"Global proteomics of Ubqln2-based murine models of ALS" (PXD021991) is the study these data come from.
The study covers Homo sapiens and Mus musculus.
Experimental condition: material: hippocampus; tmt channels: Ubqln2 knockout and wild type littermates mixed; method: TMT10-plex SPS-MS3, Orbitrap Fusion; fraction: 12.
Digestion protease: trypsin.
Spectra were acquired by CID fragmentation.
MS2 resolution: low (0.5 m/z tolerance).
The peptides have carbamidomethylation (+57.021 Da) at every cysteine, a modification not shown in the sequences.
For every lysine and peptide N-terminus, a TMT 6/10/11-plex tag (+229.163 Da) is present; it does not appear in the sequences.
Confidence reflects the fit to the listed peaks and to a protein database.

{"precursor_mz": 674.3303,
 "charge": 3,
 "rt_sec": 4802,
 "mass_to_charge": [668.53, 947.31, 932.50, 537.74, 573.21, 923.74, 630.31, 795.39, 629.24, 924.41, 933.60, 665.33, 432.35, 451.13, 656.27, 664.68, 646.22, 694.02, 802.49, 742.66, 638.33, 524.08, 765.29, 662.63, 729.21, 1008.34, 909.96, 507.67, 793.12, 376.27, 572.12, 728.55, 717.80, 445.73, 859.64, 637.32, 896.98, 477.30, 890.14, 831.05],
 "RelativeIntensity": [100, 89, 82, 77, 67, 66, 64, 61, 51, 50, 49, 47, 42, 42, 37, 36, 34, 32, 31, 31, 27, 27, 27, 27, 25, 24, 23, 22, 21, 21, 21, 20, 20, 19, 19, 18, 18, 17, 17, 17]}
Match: SDRPPYEGPPMFGGER
ID confidence: 99%
Close rivals: none
Precursor error: +0.8 ppm | Bond coverage: 9 of 15 | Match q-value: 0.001 | Species: Mus musculus
Peak identities:
b2: 432.35
y8(2+): 445.73
b7(2+): 537.74
precursor-H2O(3+): 668.53
y13(2+): 717.80
b11(2+): 729.21
y14(2+): 795.39
b12(2+): 802.49
b13(2+): 831.05
b14(2+): 859.64
b15(2+): 923.74
y9: 947.31